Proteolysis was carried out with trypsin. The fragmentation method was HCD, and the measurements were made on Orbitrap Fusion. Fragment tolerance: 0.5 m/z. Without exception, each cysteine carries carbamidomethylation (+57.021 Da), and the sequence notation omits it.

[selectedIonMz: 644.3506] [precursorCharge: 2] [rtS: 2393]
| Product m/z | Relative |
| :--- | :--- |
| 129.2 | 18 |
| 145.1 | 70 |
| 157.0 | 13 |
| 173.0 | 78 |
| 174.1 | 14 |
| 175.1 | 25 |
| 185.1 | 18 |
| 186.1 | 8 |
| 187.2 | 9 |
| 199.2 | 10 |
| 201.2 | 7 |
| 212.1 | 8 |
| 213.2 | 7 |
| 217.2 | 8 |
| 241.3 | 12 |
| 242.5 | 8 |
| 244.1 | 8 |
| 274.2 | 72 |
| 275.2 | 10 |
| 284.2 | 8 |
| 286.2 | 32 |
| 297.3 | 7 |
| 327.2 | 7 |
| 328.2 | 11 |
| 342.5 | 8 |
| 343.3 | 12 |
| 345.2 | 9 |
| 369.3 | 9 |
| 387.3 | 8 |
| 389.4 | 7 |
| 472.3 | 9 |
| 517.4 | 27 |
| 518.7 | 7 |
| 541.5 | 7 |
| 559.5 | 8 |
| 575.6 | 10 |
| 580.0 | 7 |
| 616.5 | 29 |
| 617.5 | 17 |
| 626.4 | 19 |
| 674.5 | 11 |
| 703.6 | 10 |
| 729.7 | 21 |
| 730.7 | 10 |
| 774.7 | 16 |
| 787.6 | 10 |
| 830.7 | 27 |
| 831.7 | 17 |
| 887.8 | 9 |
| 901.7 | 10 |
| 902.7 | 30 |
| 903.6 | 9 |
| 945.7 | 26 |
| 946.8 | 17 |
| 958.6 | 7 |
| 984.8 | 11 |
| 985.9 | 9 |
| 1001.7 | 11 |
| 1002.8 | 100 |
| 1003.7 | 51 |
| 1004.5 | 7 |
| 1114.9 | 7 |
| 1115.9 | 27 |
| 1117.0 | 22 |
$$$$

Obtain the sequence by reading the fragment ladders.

With a charge of 2+, the precursor at m/z 644.3506 amounts to 1286.687 Da as a neutral molecule.

We read the y series from the C-terminus, starting from water plus a proton (19.018):
y1 175.1: +156.1 = R
y2 274.2: +99.1 = V
y3 389.4: +115.2 = D
y4 517.4: +128.0 = K/Q
y5 616.5: +99.1 = V
y6 729.7: +113.2 = L/I
y7 830.7: +101.0 = T
y8 945.7: +115.0 = D
y9 1002.8: +57.1 = G
y10 1115.9: +113.1 = L/I
Gap between the last y ion and the whole peptide (MH+): 171.8 = possibly A + T, or D + G

b series, read from the N-terminus, beginning at a proton (1.007):
b2 173.0: +172.0 = possibly A + T, or D + G
b3 286.2: +113.2 = L/I
b4 343.3: +57.1 = G
b6 559.5: +216.2 = possibly D + T, or E + S

The steps fix (172.0 Da)LGDTLV(K/Q)DVR, where a mass stands for residues that they leave open. Mass does not tell L from I, so L stands for either.

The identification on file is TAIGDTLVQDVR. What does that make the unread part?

172.0 Da is TA, whose residues add up to 172.085.
Peptide mass: 1286.683 Da (calculated).

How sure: confident, 99%
Ions assigned: [(175.1, "y1"), (274.2, "y2"), (389.4, "y3"), (517.4, "y4"), (616.5, "y5"), (729.7, "y6"), (830.7, "y7"), (945.7, "y8"), (1002.8, "y9"), (1115.9, "y10"), (173.0, "b2"), (286.2, "b3"), (343.3, "b4"), (559.5, "b6"), (541.5, "b6-H2O"), (145.1, "a2"), (730.7, "y6 M+1"), (831.7, "y7 M+1"), (946.8, "y8 M+1"), (1003.7, "y9 M+1"), (1117.0, "y10 M+1")]